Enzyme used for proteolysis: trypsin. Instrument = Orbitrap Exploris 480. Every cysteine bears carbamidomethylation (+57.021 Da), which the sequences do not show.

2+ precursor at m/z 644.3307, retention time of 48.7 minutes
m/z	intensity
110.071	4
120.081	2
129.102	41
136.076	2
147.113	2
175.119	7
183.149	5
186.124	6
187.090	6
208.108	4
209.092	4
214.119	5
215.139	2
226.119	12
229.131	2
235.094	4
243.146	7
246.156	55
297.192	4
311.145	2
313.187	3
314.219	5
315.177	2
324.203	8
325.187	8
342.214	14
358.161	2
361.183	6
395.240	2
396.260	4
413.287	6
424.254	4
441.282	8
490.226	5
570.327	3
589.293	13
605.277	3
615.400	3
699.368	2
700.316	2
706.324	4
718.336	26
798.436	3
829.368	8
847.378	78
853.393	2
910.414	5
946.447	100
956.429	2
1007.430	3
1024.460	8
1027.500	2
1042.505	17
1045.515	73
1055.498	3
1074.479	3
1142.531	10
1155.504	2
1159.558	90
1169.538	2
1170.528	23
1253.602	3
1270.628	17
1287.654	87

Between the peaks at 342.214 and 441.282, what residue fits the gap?
That is a gap of 99.068, so it matches valine (V) (residue mass 99.068).

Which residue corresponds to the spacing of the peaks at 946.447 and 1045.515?
Gap 99.068: valine (V), residue mass 99.068.

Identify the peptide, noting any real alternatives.
1. KNVVEEVEDAR | 99%

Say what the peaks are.
946.447 = y8, 1159.558 = y10, 1287.654 = p, 847.378 = y7, 1045.515 = y9, 246.156 = y2, 718.336 = y6, 1042.505 = b9, 342.214 = b3, 589.293 = y5, 226.119 = b2-17, 1142.531 = y10-17, 441.282 = b4, 829.368 = y7-18, 324.203 = b3-18, 325.187 = b3-17, 175.119 = y1, 243.146 = b2, 413.287 = a4, 186.124 = internal-NV-28, 361.183 = y3, 490.226 = y4, 314.219 = a3, 214.119 = internal-NV, 424.254 = b4-17, 313.187 = internal-NVV, 570.327 = b5, 798.436 = b7, 358.161 = internal-VEE, 699.368 = b6, 229.131 = y2-17, 1027.500 = y9-18